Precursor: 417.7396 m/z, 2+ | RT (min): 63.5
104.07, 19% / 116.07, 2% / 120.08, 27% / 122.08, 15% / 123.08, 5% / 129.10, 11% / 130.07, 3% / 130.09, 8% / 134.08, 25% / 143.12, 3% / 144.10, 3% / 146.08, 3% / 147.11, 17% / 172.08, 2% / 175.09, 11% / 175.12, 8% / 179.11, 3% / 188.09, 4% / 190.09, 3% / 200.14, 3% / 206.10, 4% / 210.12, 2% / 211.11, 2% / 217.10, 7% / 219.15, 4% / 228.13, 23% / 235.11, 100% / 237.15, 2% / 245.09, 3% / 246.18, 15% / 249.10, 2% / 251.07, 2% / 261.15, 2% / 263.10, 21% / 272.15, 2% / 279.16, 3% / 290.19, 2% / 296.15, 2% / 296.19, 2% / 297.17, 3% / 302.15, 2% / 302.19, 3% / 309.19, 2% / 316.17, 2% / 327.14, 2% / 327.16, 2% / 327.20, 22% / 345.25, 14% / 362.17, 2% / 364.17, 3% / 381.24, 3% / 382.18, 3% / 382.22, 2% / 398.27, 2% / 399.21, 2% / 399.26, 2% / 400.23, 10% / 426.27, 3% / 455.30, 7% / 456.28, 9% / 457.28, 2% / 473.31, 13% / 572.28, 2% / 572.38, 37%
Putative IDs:
1. DFVQVVK (95%)
Mods: none
Calculated mass: 833.4647 Da
Error: -0.1 ppm
Matched intensity: 64%
Bond coverage: 5 of 6
Source protein: TPR and ankyrin repeat-containing protein 1 (TRANK1, O15050)
Residues: 1675-1681
Observed mass: 833.465 Da
Assigned peaks: a2 at 235.11 | y5 at 572.38 | imm F at 120.08 | int(VQ) at 228.13 | int(VQV) at 327.20 | b2 at 263.10 | y1 at 147.11 | y2 at 246.18 | y3 at 345.25 | y4 at 473.31 | y1-18 at 129.10 | y4-17 at 456.28 | y1-17 at 130.09 | y4-18 at 455.30 | int(VQ-28) at 200.14 | b2-18 at 245.09 | int(VQVV) at 426.27 | b3 at 362.17 | b5-17 at 572.28

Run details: The sample was prepared from Homo sapiens. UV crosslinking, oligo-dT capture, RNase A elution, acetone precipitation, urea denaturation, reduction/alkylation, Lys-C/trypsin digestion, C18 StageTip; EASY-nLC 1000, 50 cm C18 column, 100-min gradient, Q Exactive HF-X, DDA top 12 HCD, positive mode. Experimental condition: material: induced regulatory CD4+ T cells; treatment: UV crosslinking; extract: oligo-dT RNA interactome capture eluate, RNase treated. Digestion enzyme: trypsin. MS2 fragmentation method: HCD.